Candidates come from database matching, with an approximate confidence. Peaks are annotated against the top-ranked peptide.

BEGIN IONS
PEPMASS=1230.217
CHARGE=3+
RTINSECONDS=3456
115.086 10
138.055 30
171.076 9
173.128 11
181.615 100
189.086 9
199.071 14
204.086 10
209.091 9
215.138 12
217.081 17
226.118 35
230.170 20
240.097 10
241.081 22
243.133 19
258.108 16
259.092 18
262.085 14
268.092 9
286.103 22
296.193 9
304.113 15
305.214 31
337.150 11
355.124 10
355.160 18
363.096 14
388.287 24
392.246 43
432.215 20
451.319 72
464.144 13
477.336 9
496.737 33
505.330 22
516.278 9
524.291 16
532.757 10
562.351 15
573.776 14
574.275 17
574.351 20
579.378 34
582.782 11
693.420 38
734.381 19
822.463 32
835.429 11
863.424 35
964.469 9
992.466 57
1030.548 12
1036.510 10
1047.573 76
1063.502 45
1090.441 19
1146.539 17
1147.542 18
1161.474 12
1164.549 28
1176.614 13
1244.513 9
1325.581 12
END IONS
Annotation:
451.319 y1+
579.378 y2+
693.420 y3+
822.463 y4+
1047.573 y6+
524.291 y6++
1176.614 y7+
392.246 b1+
505.330 b2+
1090.441 b6+
1161.474 b7+
562.351 y2-NH3+
1030.548 y6-NH3+
574.351 b3-H3PO4+
734.381 b4-H3PO4+
863.424 b5-H3PO4+
992.466 b6-H3PO4+
1063.502 b7-H3PO4+
1164.549 b8-H3PO4+
1244.513 b8-H2O+
477.336 a2+
171.076 internal TS-H2O
189.086 internal TS
199.071 internal DT-H2O
215.138 internal LE-CO
217.081 internal DT
226.118 internal PQ
240.097 internal QE-H2O
241.081 internal EE-H2O
243.133 internal LE
258.108 internal QE
259.092 internal EE
262.085 internal TC[Carbamidomethyl]
286.103 internal SDT-H2O
304.113 internal SDT
337.150 internal EPQ-H2O
355.160 internal EPQ
363.096 internal C[Carbamidomethyl]SD
464.144 internal TC[Carbamidomethyl]SD
305.214 whole tag
Call: [TMTpro]-SIS[Phospho]C[Carbamidomethyl]EEATC[Carbamidomethyl]SDTSESILEEEPQENQK[TMTpro]
P(correct): 99%
Also possible: none in contention
Calculated mass: 3687.6302 Da | Intensity explained: 69% | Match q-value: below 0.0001 | Protein: Unconventional prefoldin RPB5 interactor 1 (URI1, O94763) | Location: 440-465 | Order not shown by the fragments: S3-E6, T8-E19, P21-Q22

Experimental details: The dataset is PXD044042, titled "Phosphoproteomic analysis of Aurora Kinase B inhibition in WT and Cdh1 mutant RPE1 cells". Source organism: Homo sapiens. The study asks how inhibition of Aurora kinase B with barasertib changes protein phosphorylation in wild-type and Cdh1 mutant RPE1 cells. Conditions were multiplexed with TMT16 labelling, and phosphopeptides were enriched and analysed; both runs hold the pooled labelled mix. Conditions of this sample: strain: RPE1; material: cells; tmt mix: wild type and Cdh1 mutant, barasertib and untreated. Protease for the digest: trypsin. MS2 spectra: HCD, acquired on Orbitrap Eclipse.